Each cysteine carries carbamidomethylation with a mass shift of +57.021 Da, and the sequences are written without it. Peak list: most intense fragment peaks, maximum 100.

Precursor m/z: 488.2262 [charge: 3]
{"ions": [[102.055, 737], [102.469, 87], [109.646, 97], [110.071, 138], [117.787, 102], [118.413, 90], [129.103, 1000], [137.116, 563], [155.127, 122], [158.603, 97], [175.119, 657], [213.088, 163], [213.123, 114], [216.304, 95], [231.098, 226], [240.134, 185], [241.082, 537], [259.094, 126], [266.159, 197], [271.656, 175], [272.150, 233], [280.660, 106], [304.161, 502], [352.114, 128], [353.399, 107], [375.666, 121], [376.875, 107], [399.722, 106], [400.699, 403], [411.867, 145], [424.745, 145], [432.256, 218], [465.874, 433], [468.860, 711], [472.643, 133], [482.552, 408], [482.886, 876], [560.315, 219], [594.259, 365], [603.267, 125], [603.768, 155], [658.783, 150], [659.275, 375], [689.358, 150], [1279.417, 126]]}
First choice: KEQ[Deamidated]EEEEQKER
How sure: high, 99%
Monoisotopic mass: 1461.6583 Da | Mass error: -1.1 ppm | Cleavages seen: 6 of 10 | Order not fixed by the main ion series: K1-E2, Q3-E6
Marked peaks:
y1	175.12
y2	304.16
y3	432.26
y4	560.32
y4(2+)	280.66
y5	689.36
y9(2+)	603.27
y4-H2O(2+)	271.66
y4-NH3(2+)	272.15
y6-H2O(2+)	400.70
y9-H2O(2+)	594.26
y10-H2O(2+)	658.78
y10-NH3(2+)	659.28
b2-H2O	240.13
parent-NH3(3+)	482.55
immonium E	102.06
y9(2+) 13C	603.77

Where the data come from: The sample under study is from Homo sapiens. Conditions of this sample: material: formalin-fixed paraffin-embedded tumor tissue; clinical group: diffuse large B-cell lymphoma; mixed: patient tumor and super-SILAC cell line standard; extract: tryptic peptides, strong anion exchange fractionation. Proteins were cut into peptides with trypsin. Precursors were fragmented using HCD.